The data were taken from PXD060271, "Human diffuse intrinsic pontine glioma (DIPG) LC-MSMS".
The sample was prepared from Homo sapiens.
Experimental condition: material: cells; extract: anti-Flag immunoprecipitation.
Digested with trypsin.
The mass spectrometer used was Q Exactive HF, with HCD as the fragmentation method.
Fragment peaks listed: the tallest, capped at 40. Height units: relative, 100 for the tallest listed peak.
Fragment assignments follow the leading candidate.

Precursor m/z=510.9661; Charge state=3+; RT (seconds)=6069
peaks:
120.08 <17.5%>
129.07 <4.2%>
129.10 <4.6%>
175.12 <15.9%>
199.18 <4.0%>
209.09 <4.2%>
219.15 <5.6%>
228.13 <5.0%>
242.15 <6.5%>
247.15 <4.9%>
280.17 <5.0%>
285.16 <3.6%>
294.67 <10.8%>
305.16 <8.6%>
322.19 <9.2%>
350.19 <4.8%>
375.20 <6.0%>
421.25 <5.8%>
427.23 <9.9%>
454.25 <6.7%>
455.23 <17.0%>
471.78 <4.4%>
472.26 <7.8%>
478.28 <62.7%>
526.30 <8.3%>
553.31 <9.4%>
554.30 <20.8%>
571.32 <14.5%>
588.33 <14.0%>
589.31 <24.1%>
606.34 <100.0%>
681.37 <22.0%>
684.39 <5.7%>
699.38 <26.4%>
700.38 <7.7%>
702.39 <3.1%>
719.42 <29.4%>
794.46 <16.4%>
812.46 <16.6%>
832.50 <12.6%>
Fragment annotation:
175.12	y1 +R
322.19	y2 +F
421.25	y3 +V
478.28	y4 +G
606.34	y5 +Q
719.42	y6 +L
832.50	y7 +L
472.26	b4
571.32	b5 +V
699.38	b6 +Q
812.46	b7 +L
305.16	y2-NH3
589.31	y5-NH3
702.39	y6-NH3
209.09	b2-NH3
454.25	b4-H2O
455.23	b4-NH3
553.31	b5-H2O
554.30	b5-NH3
681.37	b6-H2O
794.46	b7-H2O
219.15	internal-VF-CO
228.13	internal-VQ
242.15	internal-QL
247.15	internal-VF
285.16	internal-QGV
375.20	internal-FVQ
120.08	imm. F
Hits:
- QPVFVQLLQGVFR, probability 99%
Error: +3.0 ppm
Protein match: Inositol 1,4,5-trisphosphate-gated calcium channel ITPR1 (ITPR1, Q14643)
Residues: 1515-1527
Stretches of unproven order: Q1-F4